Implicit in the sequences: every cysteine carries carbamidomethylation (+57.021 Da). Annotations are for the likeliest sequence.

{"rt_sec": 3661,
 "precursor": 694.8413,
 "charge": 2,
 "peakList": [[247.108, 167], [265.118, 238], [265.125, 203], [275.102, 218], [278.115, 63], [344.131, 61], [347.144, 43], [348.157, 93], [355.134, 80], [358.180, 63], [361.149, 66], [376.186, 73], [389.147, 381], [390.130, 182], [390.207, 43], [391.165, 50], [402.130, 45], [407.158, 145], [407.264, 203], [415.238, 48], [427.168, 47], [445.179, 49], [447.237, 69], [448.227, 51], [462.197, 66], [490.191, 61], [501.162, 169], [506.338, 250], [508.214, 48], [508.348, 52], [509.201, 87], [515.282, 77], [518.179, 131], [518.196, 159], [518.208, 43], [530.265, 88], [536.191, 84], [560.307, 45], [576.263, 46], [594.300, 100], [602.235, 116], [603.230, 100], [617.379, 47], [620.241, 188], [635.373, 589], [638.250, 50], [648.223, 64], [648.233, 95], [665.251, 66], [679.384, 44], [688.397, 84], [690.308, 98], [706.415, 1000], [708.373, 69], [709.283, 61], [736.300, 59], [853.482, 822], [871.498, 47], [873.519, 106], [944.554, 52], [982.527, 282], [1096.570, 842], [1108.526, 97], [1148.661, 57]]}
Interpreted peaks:
- y3, 407.26
- y4, 506.34
- y5, 635.37
- y6, 706.42
- y7, 853.48
- y8, 982.53
- y9, 1096.57
- b3, 407.16
- y6-18, 688.40
- b2-18, 275.10
- b3-18, 389.15
- b3-17, 390.13
- b4-18, 518.20
- b5-18, 665.25
- b6-18, 736.30
- a2, 265.12
- int. YN, 278.12
- int. EFA, 348.16
- int. EVF-18, 358.18
- int. EVF, 376.19
- int. NEFA, 462.20
Assignment: EYNEFAEVFLK (prob. 0.99)
Molecular formula: C66H93N13O20
Precursor mass error: +1.5 ppm
Explained intensity: 64%
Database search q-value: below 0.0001
Protein: Importin-7 (IPO7, O95373)
Residues: 284-294
Species: Homo sapiens
Order not fixed by the main ion series: E1-Y2, F9-K11

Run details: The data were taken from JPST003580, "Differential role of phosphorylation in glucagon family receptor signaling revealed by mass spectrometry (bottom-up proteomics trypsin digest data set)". The sample was sourced from Homo sapiens. Sample details: strain: FreeStyle 293-F; material: cells; treatment: vehicle (DMSO); time: 10 min. The sample was digested using trypsin.